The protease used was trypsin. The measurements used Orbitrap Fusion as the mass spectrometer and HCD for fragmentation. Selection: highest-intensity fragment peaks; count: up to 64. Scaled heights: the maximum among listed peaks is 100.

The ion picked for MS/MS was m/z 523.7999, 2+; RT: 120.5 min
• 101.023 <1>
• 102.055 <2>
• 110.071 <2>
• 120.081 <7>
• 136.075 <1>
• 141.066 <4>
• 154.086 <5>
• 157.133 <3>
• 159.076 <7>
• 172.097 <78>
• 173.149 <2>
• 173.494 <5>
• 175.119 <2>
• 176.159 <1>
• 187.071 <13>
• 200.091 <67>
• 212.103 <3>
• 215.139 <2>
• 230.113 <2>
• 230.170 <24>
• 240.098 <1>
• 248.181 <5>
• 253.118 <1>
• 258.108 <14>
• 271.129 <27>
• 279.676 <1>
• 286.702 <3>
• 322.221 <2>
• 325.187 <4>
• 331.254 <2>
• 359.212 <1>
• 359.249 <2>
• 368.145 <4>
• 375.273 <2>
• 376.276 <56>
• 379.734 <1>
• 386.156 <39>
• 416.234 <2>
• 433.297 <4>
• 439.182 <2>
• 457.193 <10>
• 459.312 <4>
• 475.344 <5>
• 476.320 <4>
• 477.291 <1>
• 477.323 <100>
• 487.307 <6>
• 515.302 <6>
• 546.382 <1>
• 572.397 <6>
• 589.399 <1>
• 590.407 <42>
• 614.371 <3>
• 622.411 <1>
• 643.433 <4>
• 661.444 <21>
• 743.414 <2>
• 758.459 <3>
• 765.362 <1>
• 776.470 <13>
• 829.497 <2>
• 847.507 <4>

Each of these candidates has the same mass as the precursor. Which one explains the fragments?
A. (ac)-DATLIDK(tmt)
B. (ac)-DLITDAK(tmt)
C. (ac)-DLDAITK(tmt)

The answer is C. Matched ions (b and y): 1 for A, 3 for B and 8 for C.

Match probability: 99%
Matched peaks: 159.076 (int(DA-CO)) | 187.071 (int(DA)) | 215.139 (int(IT)) | 230.170 (whole tag) | 253.118 (b2-H2O) | 271.129 (b2) | 322.221 (y4-H2O(2+)) | 359.249 (y1-NH3) | 368.145 (b3-H2O) | 376.276 (y1) | 379.734 (y5-H2O(2+)) | 386.156 (b3) | 439.182 (b4-H2O) | 457.193 (b4) | 459.312 (y2-H2O) | 477.323 (y2) | 572.397 (y3-H2O) | 590.407 (y3) | 643.433 (y4-H2O) | 661.444 (y4) | 758.459 (y5-H2O) | 776.470 (y5)